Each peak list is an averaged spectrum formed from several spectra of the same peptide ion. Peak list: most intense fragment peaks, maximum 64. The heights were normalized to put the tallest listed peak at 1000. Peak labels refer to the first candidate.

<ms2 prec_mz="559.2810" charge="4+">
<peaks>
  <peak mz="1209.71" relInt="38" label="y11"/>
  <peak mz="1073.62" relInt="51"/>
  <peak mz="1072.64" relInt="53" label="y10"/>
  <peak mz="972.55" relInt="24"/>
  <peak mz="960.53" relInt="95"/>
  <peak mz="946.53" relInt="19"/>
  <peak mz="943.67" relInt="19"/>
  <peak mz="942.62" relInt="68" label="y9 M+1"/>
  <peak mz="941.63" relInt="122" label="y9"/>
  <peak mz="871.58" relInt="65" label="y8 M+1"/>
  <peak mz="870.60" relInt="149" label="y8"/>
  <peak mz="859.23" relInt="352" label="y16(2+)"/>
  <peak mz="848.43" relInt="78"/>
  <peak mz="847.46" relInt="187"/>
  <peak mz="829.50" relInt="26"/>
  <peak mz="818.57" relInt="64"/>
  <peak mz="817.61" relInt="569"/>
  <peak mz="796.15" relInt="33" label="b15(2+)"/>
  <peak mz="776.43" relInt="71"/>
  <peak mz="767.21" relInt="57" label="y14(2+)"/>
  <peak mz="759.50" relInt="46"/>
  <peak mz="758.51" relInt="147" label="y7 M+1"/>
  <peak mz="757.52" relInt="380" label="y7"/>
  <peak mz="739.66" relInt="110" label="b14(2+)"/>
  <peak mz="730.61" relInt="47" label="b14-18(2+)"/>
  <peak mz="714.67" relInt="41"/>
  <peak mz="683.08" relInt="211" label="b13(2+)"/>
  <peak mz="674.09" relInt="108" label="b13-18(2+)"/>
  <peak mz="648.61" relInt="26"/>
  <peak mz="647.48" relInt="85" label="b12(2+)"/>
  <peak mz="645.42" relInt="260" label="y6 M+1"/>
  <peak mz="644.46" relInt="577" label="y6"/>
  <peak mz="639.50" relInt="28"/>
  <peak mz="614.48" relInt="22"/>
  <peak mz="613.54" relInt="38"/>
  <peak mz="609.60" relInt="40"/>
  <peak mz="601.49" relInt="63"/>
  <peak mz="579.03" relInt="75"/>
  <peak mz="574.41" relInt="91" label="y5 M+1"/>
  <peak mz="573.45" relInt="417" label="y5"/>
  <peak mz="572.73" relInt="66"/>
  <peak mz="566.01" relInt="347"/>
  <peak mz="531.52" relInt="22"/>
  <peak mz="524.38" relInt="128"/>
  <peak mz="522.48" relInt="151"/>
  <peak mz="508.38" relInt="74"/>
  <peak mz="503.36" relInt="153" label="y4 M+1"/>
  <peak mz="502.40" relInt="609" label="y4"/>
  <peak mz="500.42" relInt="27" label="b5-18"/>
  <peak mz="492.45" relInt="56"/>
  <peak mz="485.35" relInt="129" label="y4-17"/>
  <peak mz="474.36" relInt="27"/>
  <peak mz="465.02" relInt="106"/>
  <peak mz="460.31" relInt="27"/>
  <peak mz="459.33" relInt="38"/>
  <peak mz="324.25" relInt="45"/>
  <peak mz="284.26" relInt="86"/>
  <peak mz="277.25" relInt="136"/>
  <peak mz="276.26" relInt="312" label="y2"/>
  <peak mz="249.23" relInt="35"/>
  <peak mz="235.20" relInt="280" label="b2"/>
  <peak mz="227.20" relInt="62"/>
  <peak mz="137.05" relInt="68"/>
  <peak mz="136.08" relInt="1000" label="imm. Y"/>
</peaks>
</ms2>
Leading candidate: YASPVPSHADHMAILAAPETR
ID confidence: 99%
Next best: -
PTMs: none | Calculated monoisotopic mass: 2233.0950 Da | Share of listed intensity explained: 66% | Bond coverage: 12 of 20 | Stretches of unproven order: Y1-A2, S3-V5, P6-S7, H8-D10, P18-E19, T20-R21

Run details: The sample derives from Zea mays. The fragments were produced by HCD. Low-resolution MS/MS; allow 0.5 m/z on fragment masses.